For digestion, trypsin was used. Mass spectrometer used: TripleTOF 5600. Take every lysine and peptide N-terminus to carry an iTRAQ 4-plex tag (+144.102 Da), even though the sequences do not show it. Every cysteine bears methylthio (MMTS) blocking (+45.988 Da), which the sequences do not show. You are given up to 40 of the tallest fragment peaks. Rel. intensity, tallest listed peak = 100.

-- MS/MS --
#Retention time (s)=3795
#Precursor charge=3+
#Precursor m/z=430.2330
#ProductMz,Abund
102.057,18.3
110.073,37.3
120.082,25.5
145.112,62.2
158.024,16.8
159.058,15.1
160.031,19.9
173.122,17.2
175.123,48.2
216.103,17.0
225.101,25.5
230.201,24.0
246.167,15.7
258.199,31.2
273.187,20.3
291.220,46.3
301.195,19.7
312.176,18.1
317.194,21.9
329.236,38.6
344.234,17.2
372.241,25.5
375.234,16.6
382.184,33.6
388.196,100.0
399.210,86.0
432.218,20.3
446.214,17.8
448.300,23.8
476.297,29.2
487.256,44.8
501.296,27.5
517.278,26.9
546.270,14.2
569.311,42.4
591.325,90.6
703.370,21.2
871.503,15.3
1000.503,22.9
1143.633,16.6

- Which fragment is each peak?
  110.07: immonium H
120.08: immonium F
230.20: a1
312.18: y2
329.24: b2
382.18: y3-NH3
399.21: y3
448.30: a3
476.30: b3
569.31: y5
591.33: b4

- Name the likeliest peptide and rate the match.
  * IAFDEGLSHR (99%)